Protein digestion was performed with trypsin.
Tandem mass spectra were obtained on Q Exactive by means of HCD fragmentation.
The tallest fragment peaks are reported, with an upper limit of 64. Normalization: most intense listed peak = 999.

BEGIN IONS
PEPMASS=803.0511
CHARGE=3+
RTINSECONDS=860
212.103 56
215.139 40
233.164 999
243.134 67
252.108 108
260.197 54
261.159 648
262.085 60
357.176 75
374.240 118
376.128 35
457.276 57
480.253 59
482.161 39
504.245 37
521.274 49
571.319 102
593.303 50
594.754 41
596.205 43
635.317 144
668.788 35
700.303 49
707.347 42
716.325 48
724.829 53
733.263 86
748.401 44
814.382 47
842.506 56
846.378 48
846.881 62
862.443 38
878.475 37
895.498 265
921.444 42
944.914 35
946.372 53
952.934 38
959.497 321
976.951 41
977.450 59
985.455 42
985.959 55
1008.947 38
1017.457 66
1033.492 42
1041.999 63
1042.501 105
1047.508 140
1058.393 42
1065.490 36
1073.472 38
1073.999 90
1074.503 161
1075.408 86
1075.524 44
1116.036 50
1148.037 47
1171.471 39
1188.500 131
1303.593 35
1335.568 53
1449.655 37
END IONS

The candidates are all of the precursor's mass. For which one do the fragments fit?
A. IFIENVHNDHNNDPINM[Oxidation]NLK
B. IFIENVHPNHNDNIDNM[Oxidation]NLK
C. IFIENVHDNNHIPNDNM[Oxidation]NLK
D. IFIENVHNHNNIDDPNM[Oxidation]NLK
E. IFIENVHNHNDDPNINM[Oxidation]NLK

Chosen: E (IFIENVHNHNDDPNINM[Oxidation]NLK). Matched b and y ions by option: 11 for A, 9 for B, 10 for C, 11 for D and 15 for E.

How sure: near certain
Annotation:
| m/z | ion |
|---|---|
| 212.103 | int. PN |
| 215.139 | int. IE-CO |
| 233.164 | a2 |
| 243.134 | int. IE |
| 252.108 | int. HN |
| 260.197 | y2 |
| 261.159 | b2 |
| 262.085 | int. NM[Oxidation] |
| 357.176 | int. IEN |
| 374.240 | b3 |
| 376.128 | int. NM[Oxidation]N |
| 457.276 | y4-CH4SO |
| 480.253 | y8++ |
| 482.161 | int. HNDD |
| 504.245 | y4-NH3 |
| 521.274 | y4 |
| 571.319 | y5-CH4SO |
| 635.317 | y5 |
| 700.303 | int. PNINM[Oxidation]N |
| 724.829 | b12++ |
| 748.401 | y6 |
| 814.382 | y14-CH4SO++ |
| 846.378 | y14++ |
| 846.881 | y14++ iso1 |
| 862.443 | y7 |
| 895.498 | y8-CH4SO |
| 952.934 | y16++ |
| 959.497 | y8 |
| 1008.947 | b17-NH3++ |
| 1017.457 | b17++ |
| 1041.999 | y18-CH4SO++ |
| 1042.501 | y18-CH4SO++ iso1 |
| 1073.999 | y18++ |
| 1074.503 | y18++ iso1 |
| 1303.593 | y11 |